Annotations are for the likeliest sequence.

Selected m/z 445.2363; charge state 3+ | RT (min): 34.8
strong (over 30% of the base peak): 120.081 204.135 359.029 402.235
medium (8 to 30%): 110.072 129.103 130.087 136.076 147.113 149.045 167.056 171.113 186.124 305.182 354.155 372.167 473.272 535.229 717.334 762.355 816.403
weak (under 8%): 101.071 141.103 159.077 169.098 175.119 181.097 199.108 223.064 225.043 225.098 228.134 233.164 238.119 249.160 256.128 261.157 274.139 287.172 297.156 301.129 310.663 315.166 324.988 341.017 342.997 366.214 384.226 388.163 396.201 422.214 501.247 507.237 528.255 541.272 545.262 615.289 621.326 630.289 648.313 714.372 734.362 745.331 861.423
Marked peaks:
| m/z | ion |
|---|---|
| 147.113 | y1 +K |
| 204.135 | y2 +G |
| 305.182 | y3 +T |
| 402.235 | y4 +P |
| 473.272 | y5 +A |
| 372.167 | b3 +FSH |
| 535.229 | b4 +Y |
| 648.313 | b5 +L |
| 762.355 | b6 +N |
| 861.423 | b7 +V |
| 129.103 | y1-H2O |
| 130.087 | y1-NH3 |
| 186.124 | y2-H2O |
| 287.172 | y3-H2O |
| 384.226 | y4-H2O |
| 228.134 | y5-H2O++ |
| 354.155 | b3-H2O |
| 745.331 | b6-NH3 |
| 422.214 | b7-H2O++ |
| 507.237 | a4 |
| 734.362 | a6 |
| 141.103 | internal AP-CO |
| 159.077 | internal TG |
| 169.098 | internal AP |
| 171.113 | internal VA |
| 181.097 | internal PT-H2O |
| 199.108 | internal PT |
| 225.098 | internal SH |
| 238.119 | internal PTG-H2O |
| 256.128 | internal PTG |
| 301.129 | internal HY |
| 388.163 | internal SHY |
| 501.247 | internal SHYL |
| 528.255 | internal HYLN |
| 110.072 | immonium H |
| 120.081 | immonium F |
| 136.076 | immonium Y |
Shortlist:
#1 FSHYLNVAPTGK [very high, 99%]
Mods: none; Elemental formula: C62H92N16O17; Monoisotopic mass: 1332.6826 Da; Mass error: +3.3 ppm; Intensity explained: 64%; Bonds covered: 9 of 11; Protein: Modulator of DNA gyrase (TPE_2008, S5ZPD5); Position in protein: 319-330; Observed mass: 1332.687 Da; Order not shown by the fragments: F1-H3

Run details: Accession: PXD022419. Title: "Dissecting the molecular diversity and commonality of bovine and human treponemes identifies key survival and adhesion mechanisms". Conditions of this sample: organism: Treponema pedis; material: cell pellet. Protein digestion was performed with trypsin. For these measurements the instrument was Q Exactive.